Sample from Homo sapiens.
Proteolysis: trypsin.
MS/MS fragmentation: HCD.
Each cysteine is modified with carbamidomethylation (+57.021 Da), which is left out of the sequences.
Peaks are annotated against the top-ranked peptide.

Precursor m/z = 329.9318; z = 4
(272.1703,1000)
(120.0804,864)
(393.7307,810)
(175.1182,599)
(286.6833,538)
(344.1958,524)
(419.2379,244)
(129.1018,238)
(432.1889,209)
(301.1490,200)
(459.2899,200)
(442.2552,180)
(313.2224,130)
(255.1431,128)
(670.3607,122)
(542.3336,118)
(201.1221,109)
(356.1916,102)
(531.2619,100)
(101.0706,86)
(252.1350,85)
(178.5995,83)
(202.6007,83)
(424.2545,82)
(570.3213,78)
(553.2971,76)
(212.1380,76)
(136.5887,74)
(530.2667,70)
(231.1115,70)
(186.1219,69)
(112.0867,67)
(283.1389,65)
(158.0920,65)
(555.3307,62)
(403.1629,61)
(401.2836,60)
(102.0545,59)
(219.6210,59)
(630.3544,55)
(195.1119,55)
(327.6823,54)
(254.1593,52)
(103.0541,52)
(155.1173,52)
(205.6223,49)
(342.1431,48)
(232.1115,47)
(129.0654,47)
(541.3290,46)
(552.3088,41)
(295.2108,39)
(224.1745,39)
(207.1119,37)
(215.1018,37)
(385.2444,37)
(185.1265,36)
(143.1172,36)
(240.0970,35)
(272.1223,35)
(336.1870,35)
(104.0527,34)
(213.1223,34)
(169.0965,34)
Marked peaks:
  175.1182 y1 +R
  286.6833 y4²⁺ +IQR
  344.1958 y5²⁺ +D
  393.7307 y6²⁺ +V
  186.1219 b2 +GK
  301.1490 b3 +D
  432.1889 b4 +M
  531.2619 b5 +V
  158.0920 y1-NH3
  555.3307 y4-NH3
  670.3607 y5-NH3
  169.0965 b2-NH3
  283.1389 b3-H2O
  215.1018 VD internal
  101.0706 imm Q
  104.0527 imm M
  112.0867 imm R-NH3
Candidate: GKDMVVDIQRR, 99%
Mods: none; Chemical formula: C54H97N19O17S; Bond coverage: 7 of 10; Source protein: Nuclear migration protein nudC (NUDC, Q9Y266); Organism: Homo sapiens; Observed mass: 1315.698 Da; Stretches of unproven order: G1-K2, I8-R10